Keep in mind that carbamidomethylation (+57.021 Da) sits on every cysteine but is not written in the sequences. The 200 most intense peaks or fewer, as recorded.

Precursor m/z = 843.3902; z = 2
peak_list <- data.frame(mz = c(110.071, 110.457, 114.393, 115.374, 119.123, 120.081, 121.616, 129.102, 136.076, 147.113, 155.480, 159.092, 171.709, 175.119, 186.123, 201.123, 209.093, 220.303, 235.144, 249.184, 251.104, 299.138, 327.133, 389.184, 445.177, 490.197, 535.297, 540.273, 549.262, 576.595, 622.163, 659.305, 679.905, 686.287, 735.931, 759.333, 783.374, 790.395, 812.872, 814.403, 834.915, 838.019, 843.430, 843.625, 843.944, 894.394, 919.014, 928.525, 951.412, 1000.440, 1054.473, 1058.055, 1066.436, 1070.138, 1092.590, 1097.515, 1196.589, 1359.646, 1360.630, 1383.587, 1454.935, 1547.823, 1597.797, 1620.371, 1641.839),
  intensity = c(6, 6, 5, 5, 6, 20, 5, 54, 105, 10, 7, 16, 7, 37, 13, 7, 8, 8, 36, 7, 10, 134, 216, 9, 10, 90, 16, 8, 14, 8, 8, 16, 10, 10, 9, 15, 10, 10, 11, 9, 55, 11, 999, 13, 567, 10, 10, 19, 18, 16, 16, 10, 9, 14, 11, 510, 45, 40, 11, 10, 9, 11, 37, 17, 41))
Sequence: YYYVPADFVEYEK, 90%
PTMs: none
Backbone bonds with an ion: 5 of 12
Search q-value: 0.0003
Source protein: Phosphorylase b kinase regulatory subunit beta (PHKB, Q93100)
Protein's organism: Homo sapiens
Observed mass: 1684.766 Da
Fragment ions: 147.113 y1+, 814.403 y6+, 1097.515 y9+, 549.262 y9++, 1196.589 y10+, 1359.646 y11+, 327.133 b2+, 490.197 b3+, 129.102 y1-H2O+, 299.138 a2+, 659.305 PADFVE internal, 120.081 imm(F), 136.076 imm(Y)

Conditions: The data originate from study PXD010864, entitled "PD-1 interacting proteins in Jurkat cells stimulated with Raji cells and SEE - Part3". Organism: Homo sapiens. Jurkat-Raji cell pellets lysed in n-dodecyl-beta-maltoside buffer; PD-1-OST complexes purified on Strep-Tactin Sepharose and eluted with D-biotin; trypsin digestion; Orbitrap Fusion Lumos DDA with HCD for spectral library, quantification by SWATH-MS. The sample: strain: Jurkat T cells with Raji B cells; material: cell lysate; extract: Strep-Tactin affinity purification of PD-1 complexes. The protease used was trypsin. Which instrument? Orbitrap Fusion Lumos. Fragment peaks have been charge-reduced to 1+ wherever their charge could be determined.